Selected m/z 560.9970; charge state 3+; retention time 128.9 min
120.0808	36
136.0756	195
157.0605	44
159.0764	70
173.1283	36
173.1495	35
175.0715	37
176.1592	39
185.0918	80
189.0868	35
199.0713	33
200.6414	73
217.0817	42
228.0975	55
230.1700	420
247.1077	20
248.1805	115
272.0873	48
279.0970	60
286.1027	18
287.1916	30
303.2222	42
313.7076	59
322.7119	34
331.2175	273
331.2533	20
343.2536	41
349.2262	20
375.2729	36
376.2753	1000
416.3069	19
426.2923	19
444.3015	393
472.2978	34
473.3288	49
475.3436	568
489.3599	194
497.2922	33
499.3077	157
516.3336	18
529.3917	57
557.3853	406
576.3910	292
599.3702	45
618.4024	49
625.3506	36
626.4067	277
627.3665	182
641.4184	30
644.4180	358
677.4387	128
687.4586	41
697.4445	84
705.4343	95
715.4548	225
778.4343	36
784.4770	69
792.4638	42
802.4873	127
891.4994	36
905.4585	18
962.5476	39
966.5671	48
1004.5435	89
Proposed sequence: (tmt)-TLISASSDTTVK(tmt)
Chance of being right: 0.99
Mods: a TMT 6/10/11-plex tag on the N-terminus and a TMT 6/10/11-plex tag on K12
Chemical formula: C67[13C]8H131N15[15N]2O25
Monoisotopic mass: 1679.9711 Da
Share of listed intensity explained: 71%
Bond coverage: 11 of 11
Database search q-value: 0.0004
From protein: WD repeat-containing protein 48 (WDR48, Q8TAF3)
Residues: 89-100
Stretches of unproven order: none
Ion assignments:
157.0605 int(SS-H2O)
159.0764 int(SA)
175.0715 int(SS)
189.0868 int(DT-CO)
199.0713 int(DT-H2O)
217.0817 int(DT)
230.1700 cleaved tag
303.2222 a(1)
331.2175 b(1)
376.2753 y(1)
416.3069 a(2)
426.2923 b(2)-H2O
444.3015 b(2)
475.3436 y(2)
529.3917 a(3)
557.3853 b(3)
576.3910 y(3)
626.4067 b(4)-H2O
644.4180 b(4)
677.4387 y(4)
687.4586 a(5)
697.4445 b(5)-H2O
715.4548 b(5)
784.4770 b(6)-H2O
792.4638 y(5)
802.4873 b(6)
1004.5435 b(8)

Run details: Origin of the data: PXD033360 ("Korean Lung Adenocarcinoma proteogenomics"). Species: Homo sapiens. Sample details: material: lung tissue; clinical group: never-smoker lung adenocarcinoma without EGFR or ALK alteration; extract: tryptic peptides, high-pH reversed-phase fraction, global proteome; fraction: 9. Digestion enzyme: trypsin. Acquisition: HCD on Q Exactive.